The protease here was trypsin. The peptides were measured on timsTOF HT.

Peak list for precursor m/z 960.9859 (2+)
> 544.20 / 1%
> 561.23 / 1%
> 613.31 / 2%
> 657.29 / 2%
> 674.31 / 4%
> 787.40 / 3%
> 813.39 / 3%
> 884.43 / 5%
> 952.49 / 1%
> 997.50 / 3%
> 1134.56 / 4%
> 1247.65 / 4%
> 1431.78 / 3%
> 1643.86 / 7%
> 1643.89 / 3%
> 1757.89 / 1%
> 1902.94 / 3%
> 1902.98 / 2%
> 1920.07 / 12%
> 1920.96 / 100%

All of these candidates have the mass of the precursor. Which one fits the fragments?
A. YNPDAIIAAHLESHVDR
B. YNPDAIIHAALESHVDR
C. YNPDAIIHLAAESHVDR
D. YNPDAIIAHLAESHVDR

YNPDAIIHLAAESHVDR, option C. Matched b and y fragment ions: 9 for A, 10 for B, 12 for C and 10 for D.

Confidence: 0.99
Interpreted peaks:
m/z 613.31: y5
m/z 813.39: y7
m/z 884.43: y8
m/z 997.50: y9
m/z 1134.56: y10
m/z 1247.65: y11
m/z 1431.78: y13
m/z 1643.86: y15
m/z 1757.89: y16
m/z 561.23: b5
m/z 674.31: b6
m/z 787.40: b7
m/z 544.20: b5-NH3
m/z 657.29: b6-NH3
m/z 1920.96: parent